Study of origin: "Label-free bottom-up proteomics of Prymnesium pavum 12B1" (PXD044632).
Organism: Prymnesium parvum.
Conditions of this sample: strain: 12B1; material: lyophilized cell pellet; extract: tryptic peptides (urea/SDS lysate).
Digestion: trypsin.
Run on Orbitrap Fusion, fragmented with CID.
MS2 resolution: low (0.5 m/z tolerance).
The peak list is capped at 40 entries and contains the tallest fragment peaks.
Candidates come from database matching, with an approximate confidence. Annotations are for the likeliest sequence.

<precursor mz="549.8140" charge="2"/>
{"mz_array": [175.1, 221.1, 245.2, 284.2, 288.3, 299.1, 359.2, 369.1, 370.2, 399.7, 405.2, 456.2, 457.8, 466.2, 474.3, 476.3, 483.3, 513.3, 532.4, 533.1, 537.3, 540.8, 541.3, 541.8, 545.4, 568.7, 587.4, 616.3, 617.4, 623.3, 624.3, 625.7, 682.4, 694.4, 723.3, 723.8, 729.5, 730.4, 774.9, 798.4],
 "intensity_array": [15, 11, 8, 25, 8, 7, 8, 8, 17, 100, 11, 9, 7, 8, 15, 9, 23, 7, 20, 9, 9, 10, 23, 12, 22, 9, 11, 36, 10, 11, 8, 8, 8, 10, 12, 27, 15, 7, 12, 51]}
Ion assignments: 175.1: y1 | 288.3: y2 | 299.1: b3 | 359.2: y3 | 370.2: b4 | 456.2: y4-H2O | 457.8: y9^2 | 466.2: b5-NH3 | 474.3: y4 | 483.3: b5 | 537.3: b6-NH3 | 540.8: parent-H2O^2 | 545.4: y5 | 616.3: y6 | 617.4: y6 13C | 729.5: y7 | 730.4: y7 13C
Match: LANALAADALR
Chance of being right: 99%
Elemental formula: C47H83N15O15 | Error: -5.3 ppm | Intensity explained: 36% | Species: Prymnesium parvum | Measured neutral mass: 1097.613 Da | Order not shown by the fragments: L1-A2